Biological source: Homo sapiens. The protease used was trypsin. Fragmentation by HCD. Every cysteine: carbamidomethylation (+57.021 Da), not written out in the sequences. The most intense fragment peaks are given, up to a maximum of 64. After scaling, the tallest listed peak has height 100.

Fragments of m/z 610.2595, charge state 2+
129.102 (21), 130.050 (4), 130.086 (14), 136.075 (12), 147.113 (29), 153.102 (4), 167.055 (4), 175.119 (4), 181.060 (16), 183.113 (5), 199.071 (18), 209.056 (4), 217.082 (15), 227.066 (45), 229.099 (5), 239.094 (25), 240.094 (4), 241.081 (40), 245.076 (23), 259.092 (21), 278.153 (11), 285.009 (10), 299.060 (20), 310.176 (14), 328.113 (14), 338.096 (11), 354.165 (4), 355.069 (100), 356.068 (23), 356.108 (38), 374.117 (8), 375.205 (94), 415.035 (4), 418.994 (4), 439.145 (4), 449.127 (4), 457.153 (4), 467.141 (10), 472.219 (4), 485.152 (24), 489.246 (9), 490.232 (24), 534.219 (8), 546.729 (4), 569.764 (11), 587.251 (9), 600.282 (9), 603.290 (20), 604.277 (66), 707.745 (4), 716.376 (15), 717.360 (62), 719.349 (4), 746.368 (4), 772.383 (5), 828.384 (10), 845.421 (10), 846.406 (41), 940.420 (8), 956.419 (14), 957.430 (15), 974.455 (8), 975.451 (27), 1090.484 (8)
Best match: EDEELNN(deam)PMK 60% or EDEELN(deam)NPMK 40%
The site of the modification is ambiguous.
Protein: Splicing factor YJU2 (YJU2, Q9BW85)
Species: Homo sapiens
Measured neutral mass: 1218.504 Da
Annotated peaks (best match):
y1	147.113
y2	278.153
y3	375.205
y4	490.232
y5	604.277
y6	717.360
y7	846.406
y8	975.451
b2	245.076
b3	374.117
y1-H2O	129.102
y1-NH3	130.086
y4-H2O	472.219
y5-NH3	587.251
y7-H2O	828.384
y8-H2O	957.430
b2-H2O	227.066
b3-H2O	356.108
b4-H2O	485.152
a2	217.082
internal PM	229.099
internal EE-H2O	241.081
internal EE	259.092